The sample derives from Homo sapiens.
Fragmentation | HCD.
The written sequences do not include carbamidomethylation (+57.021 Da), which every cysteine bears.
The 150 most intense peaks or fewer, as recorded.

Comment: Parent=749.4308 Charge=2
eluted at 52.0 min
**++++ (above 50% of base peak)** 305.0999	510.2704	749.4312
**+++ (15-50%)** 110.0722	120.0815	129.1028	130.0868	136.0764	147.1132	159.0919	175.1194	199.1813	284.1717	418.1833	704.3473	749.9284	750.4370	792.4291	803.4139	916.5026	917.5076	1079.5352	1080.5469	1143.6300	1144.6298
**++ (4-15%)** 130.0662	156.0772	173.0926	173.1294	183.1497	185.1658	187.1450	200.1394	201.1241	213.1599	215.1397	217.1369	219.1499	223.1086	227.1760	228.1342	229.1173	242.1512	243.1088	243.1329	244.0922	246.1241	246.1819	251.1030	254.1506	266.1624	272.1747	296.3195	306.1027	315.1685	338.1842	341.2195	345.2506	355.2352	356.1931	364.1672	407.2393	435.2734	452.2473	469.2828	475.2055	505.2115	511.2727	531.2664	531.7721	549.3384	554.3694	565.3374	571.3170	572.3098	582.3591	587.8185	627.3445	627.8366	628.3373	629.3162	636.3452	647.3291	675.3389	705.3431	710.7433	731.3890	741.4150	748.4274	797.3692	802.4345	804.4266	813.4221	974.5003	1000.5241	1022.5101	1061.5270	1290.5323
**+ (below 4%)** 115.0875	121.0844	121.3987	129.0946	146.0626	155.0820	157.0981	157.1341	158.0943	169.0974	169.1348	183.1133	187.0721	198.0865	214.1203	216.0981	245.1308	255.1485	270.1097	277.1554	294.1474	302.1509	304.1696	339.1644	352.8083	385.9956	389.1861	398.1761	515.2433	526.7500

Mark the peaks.
147.1132  y1 +K
284.1717  y2 +H
510.2704  y4 +PE
647.3291  y5 +H
704.3473  y6 +G
803.4139  y7 +V
916.5026  y8 +L
1143.6300  y10 +NL
572.3098  y10²⁺
636.3452  y11²⁺ +Q
227.1760  b2 +LL
355.2352  b3 +Q
469.2828  b4 +N
582.3591  b5 +L
129.1028  y1-H2O
130.0868  y1-NH3
266.1624  y2-H2O
629.3162  y5-H2O
627.3445  y11-H2O²⁺
627.8366  y11-NH3²⁺
452.2473  b4-NH3
565.3374  b5-NH3
199.1813  a2
554.3694  a5
749.4312  precursor²⁺
341.2195  NLL internal
356.1931  LQN internal
407.2393  LVGH internal
110.0722  imm H
511.2727  y4+i
628.3373  y11-NH3²⁺+i
749.9284  precursor²⁺+i
750.4370  precursor²⁺+2i
917.5076  y8+i
1144.6298  y10+i

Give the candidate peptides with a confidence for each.
LLQNLLVGHPEHK (99%)